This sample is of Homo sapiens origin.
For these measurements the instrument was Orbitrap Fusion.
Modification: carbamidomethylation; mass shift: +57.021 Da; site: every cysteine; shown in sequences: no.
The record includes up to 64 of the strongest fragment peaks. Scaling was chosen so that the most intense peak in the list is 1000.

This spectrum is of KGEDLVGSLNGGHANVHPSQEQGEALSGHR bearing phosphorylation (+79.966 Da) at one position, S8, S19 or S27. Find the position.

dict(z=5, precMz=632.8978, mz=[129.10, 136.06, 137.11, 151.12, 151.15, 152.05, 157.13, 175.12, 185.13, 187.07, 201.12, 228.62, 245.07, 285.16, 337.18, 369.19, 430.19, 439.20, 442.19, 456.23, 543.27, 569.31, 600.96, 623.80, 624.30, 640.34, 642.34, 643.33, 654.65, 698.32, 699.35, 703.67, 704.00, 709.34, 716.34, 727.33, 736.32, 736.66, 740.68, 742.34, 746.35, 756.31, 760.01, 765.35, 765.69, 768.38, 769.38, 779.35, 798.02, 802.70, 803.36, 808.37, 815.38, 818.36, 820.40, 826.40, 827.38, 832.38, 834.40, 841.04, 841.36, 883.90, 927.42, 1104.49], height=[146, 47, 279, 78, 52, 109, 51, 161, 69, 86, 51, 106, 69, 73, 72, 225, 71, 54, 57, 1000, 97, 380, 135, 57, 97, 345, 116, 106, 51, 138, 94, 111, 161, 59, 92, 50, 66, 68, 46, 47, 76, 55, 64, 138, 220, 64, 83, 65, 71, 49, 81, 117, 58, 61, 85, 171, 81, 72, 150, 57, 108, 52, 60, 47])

ion(s): y13++ at 698.32 and y22+++ at 765.69 | fits: S8 | does not fit: S19. The ions y4 at 456.23, y5 at 569.31 and y6 at 640.34 fit S8 and not S27. Site: S8. Peptide: KGEDLVGS[Phospho]LNGGHANVHPSQEQGEALSGHR.

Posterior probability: 99%
Annotation:
y4: 456.23
y5: 569.31
y6: 640.34
y3: 369.19
y22+++: 765.69
y8: 826.40
y1: 175.12
b17-H3PO4++: 834.40
y13++: 698.32
b6: 642.34
b24+++ isotope: 841.36
y4++: 228.62
b5: 543.27
b15-H3PO4++: 716.34
int. GE: 187.07
y7: 769.38
y5++: 285.16
b23+++: 798.02
b4: 430.19
int. ED: 245.07
int. AL: 185.13
b21+++ isotope: 736.66
b21+++: 736.32
b8-H3PO4: 768.38
b24+++: 841.04
b13-H3PO4++: 623.80
int. PSQE: 442.19
y4-NH3: 439.20
int. LS: 201.12
int. AL-CO: 157.13